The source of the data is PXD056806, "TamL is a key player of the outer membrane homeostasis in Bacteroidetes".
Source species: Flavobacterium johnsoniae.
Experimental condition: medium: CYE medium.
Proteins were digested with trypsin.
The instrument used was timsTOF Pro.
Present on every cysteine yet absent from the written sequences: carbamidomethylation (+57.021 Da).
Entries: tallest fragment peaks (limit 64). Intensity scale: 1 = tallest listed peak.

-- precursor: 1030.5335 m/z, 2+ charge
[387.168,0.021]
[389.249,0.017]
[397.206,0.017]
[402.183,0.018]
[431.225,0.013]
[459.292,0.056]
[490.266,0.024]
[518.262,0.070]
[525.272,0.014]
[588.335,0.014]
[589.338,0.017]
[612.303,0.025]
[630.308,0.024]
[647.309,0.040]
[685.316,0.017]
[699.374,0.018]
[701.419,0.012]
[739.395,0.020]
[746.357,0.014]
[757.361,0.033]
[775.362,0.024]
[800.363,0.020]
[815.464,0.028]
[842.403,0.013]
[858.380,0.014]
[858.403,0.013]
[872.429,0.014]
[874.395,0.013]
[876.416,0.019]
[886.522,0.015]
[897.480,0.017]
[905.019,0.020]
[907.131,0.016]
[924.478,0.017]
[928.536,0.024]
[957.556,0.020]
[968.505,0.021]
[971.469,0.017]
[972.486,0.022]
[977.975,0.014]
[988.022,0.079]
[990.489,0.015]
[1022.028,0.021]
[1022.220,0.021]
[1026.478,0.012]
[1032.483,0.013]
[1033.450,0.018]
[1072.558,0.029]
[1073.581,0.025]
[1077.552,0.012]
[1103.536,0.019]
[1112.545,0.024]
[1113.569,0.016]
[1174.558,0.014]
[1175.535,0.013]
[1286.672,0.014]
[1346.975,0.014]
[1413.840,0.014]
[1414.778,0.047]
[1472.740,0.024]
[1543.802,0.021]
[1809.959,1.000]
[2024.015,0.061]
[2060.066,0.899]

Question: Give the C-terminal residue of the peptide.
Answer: Residue: lysine (K).

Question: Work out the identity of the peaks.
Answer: 459.29 = y5, 588.34 = y6 +E, 701.42 = y7 +L, 815.46 = y8 +N, 1809.96 = y18, 518.26 = b5, 647.31 = b6 +E, 775.36 = b7 +Q, 876.42 = b8 +T, 1103.54 = b10 +LN, 1472.74 = b14, 387.17 = b4-H2O, 858.40 = b8-H2O, 490.27 = a5, 1022.03 = precursor-NH3++, 2060.07 = precursor, 397.21 = int. PGIE, 431.23 = int. YPGI

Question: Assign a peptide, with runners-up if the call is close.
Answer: SYPGIEQTLNAANLEAAVAK (very strong)

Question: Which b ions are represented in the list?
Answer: b5, b6, b7, b8, b10 and b14.

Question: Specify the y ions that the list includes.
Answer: y5, y6, y7, y8 and y18.

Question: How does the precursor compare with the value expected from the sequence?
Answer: Calc. m/z 1030.5366, error -3.0 ppm.

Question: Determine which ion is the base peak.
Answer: The peak at m/z 1809.959 is y18: the last 18 residues (PGIEQTLNAANLEAAVAK), charge 1+.